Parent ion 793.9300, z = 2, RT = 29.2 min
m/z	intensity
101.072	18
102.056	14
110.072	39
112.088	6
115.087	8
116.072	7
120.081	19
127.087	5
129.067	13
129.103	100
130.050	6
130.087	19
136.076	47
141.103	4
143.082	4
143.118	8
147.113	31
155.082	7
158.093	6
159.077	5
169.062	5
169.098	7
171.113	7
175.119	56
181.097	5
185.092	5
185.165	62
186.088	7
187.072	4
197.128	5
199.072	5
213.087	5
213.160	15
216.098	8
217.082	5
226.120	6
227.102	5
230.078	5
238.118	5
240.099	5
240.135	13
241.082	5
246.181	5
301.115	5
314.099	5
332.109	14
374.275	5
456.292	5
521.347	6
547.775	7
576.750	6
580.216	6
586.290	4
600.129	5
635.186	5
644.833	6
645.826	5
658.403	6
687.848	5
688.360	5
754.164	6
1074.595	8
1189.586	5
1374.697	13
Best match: VIGQDSSEIHFKVK
Confidence in the match: 99%
Molecular formula: C71H115N19O22; Theoretical neutral mass: 1585.8464 Da; Mass error: -0.6 ppm; Intensity explained: 49%; Precursor neutral mass: 1585.845 Da
Matched peaks:
129.10 → y1-H2O
185.17 → a2
110.07 → immonium H
147.11 → y1
130.09 → y1-NH3
120.08 → immonium F
101.07 → immonium Q
213.16 → b2
102.06 → immonium E
1374.70 → y12
1074.60 → y9
658.40 → y5
521.35 → y4
374.28 → y3
301.12 → internal GQD
246.18 → y2
687.85 → y12^2+

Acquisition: The sample material stems from Homo sapiens. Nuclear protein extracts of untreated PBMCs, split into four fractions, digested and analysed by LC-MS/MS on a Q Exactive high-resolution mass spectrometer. Recorded for this sample: material: peripheral blood mononuclear cells; treatment: untreated control; extract: nuclear proteins; method: Q Exactive LC-MS/MS. Protein digestion was performed with trypsin. Fragmentation was done with HCD.